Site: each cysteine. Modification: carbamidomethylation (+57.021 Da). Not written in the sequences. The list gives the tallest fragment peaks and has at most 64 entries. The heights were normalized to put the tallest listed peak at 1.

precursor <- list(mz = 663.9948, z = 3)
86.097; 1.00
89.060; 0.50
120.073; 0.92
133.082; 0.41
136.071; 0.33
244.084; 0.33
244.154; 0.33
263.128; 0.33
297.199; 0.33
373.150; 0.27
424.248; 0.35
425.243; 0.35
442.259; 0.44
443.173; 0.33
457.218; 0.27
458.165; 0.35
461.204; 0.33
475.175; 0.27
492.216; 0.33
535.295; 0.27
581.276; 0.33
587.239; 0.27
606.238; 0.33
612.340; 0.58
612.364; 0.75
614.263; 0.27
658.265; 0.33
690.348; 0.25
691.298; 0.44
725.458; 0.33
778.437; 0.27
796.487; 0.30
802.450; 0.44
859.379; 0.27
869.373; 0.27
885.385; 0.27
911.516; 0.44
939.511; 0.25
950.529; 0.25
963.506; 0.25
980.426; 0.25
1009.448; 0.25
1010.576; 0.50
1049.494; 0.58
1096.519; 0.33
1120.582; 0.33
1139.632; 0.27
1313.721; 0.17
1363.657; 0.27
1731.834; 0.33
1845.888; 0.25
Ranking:
1. (-17.03)-QTFTYLNEVDAIGLPTPK (90%)
Elemental formula: C92H140N20O29; Calculated mass: 1989.0095 Da; Precursor error: -23.6 ppm; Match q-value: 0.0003; Organism: Helicobacter pylori; Precursor neutral mass: 1988.963 Da; Order taken from the database: Q1-T4, Y5-N7, G13-L14, P15-K18
Peak labels:
86.097  L/I immonium
612.364  y6+
1010.576  y10+
442.259  y4+
911.516  y9+
424.248  y4-H2O+
425.243  y4-NH3+
461.204  b4+
725.458  y7+
796.487  y8+
1139.632  y11+
980.426  b8+

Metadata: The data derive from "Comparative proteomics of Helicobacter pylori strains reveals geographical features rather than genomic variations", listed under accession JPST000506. Digest: trypsin.